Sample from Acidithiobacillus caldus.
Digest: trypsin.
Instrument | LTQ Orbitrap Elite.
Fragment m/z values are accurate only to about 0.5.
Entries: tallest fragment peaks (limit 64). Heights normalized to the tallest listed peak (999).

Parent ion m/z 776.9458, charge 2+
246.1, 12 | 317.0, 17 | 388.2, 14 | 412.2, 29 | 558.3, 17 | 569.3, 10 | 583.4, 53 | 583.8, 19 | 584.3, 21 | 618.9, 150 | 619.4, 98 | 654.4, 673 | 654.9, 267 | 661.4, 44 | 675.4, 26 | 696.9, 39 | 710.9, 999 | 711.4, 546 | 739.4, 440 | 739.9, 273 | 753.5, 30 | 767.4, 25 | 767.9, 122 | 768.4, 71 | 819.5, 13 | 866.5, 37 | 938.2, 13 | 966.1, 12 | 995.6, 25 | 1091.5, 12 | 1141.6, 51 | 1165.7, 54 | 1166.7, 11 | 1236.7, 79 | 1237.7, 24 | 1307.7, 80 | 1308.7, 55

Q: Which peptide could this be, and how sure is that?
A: GVVRPPFLEGLAALGG
Chance of being right: 0.99
Not ruled out: none

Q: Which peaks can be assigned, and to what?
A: 246.1 y3; 388.2 y5; 412.2 b4; 558.3 y7; 583.4 b11 2+; 618.9 b12 2+; 654.4 b13 2+; 710.9 b14 2+; 739.4 b15 2+ or y15-H2O 2+; 753.5 b7; 767.9 precursor-H2O 2+; 866.5 b8; 995.6 b9; 1141.6 y12; 1165.7 b11; 1166.7 b11 isotope; 1236.7 b12; 1237.7 b12 isotope; 1307.7 b13; 1308.7 b13 isotope